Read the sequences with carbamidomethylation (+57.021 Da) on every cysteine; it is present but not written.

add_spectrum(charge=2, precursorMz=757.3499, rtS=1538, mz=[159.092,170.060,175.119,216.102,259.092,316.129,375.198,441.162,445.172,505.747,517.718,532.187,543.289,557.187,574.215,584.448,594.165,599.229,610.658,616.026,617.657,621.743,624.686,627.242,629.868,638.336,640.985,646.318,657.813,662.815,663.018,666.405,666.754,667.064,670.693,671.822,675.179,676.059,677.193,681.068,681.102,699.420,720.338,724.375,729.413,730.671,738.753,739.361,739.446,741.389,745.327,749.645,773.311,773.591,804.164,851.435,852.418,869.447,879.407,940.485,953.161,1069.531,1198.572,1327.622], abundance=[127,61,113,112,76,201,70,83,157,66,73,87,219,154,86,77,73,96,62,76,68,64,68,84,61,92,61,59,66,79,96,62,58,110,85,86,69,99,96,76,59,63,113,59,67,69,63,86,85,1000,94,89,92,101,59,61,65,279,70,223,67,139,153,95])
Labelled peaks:
  175.119 y1
  375.198 y3
  543.289 y5
  741.389 y7
  869.447 y8
  940.485 y9
  1069.531 y10
  1198.572 y11
  1327.622 y12
  316.129 b2
  445.172 b3
  574.215 b4
  773.311 b6
  851.435 y8-18
  852.418 y8-17
  627.242 b5-18
  259.092 int(EE)
  159.092 W immonium
Best candidate: WEEEAQPTPAAER
Confidence: 0.99
Modifications: none
Formula: C65H96N18O24
Monoisotopic mass: 1512.6845 Da
Bonds covered: 9 of 12
Taxon: Toxoplasma gondii
Neutral mass: 1512.685 Da
Order taken from the database: P7-T8, P9-A10, A11-E12

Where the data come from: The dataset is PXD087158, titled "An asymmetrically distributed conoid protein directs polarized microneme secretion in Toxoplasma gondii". Sample: Toxoplasma gondii ME49. Recorded for this sample: extract: streptavidin enrichment of biotinylated proteins, in-gel tryptic digest. Proteins were proteolysed with trypsin.